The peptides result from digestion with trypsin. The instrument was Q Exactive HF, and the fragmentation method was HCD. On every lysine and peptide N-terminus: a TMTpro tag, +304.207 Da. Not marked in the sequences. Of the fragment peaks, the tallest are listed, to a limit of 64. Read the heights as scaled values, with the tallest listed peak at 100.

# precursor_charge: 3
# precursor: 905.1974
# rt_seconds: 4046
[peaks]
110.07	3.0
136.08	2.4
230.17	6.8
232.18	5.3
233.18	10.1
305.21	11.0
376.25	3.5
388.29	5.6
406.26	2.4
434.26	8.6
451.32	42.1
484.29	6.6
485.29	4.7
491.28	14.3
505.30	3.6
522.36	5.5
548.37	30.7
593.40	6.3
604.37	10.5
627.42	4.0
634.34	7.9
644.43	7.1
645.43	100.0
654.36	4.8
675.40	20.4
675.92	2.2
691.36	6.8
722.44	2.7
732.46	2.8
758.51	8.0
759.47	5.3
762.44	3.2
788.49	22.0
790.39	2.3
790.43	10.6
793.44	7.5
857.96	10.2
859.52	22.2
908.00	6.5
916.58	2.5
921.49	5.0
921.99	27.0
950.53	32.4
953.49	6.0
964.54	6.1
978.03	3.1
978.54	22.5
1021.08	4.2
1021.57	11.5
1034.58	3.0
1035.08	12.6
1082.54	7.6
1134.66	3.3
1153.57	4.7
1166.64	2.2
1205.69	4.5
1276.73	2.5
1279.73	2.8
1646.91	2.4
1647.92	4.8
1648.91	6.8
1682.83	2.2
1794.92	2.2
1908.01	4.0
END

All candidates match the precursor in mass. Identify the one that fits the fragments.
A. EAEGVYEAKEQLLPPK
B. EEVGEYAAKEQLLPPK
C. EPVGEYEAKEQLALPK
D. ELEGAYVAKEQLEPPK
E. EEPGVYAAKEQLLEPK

A, sequence EAEGVYEAKEQLLPPK.

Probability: 99%
Peak annotations:
136.08: imm Y
305.21: intact tag
406.26: a1
434.26: b1
451.32: y1
505.30: b2
548.37: y2
627.42: y3-H2O
634.34: b3
645.43: y3
691.36: b4
758.51: y4
762.44: a5
790.43: b5
793.44: b9^2+
857.96: b10^2+
921.99: b11^2+
953.49: b6
978.54: b12^2+
1035.08: b13^2+
1082.54: b7
1153.57: b8